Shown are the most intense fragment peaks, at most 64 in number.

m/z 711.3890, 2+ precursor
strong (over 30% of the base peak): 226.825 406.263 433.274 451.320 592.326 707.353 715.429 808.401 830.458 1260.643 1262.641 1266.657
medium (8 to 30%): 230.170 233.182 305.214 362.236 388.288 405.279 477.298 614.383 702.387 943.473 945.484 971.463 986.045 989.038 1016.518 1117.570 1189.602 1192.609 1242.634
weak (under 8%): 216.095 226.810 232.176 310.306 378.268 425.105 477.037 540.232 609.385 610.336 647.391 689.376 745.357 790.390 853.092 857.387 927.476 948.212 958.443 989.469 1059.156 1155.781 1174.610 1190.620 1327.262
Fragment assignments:
  451.320 y1
  614.383 y2
  715.429 y3
  830.458 y4
  945.484 y5
  1016.518 y6
  406.263 b1
  477.298 b2
  592.326 b3
  707.353 b4
  808.401 b5
  971.463 b6
  927.476 y5-H2O
  790.390 b5-H2O
  378.268 a1
  943.473 a6
  702.387 parent-H2O^2
  305.214 cleaved tag
Sequences that fit: {"(tmtpro)-TADDTYK(tmtpro)": "very high, 99%"}
Precursor error: -4.3 ppm
Share of listed intensity explained: 43%
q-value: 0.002
From protein: Lipoprotein (Bd3268, Q6MI99)
Residues: 78-84
Organism: Bdellovibrio bacteriovorus
Neutral mass: 1420.763 Da
Stretches of unproven order: none

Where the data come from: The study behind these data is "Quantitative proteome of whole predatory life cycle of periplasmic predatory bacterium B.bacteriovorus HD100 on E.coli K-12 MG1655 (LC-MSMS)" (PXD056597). Biological source: Bdellovibrio bacteriovorus HD100. Experimental condition: strain: HD100 and K-12 MG1655; material: cell pellet; genotype: wild type; medium: Ca/HEPES buffer. Protease: trypsin. Note that the instrument was Orbitrap Fusion Lumos.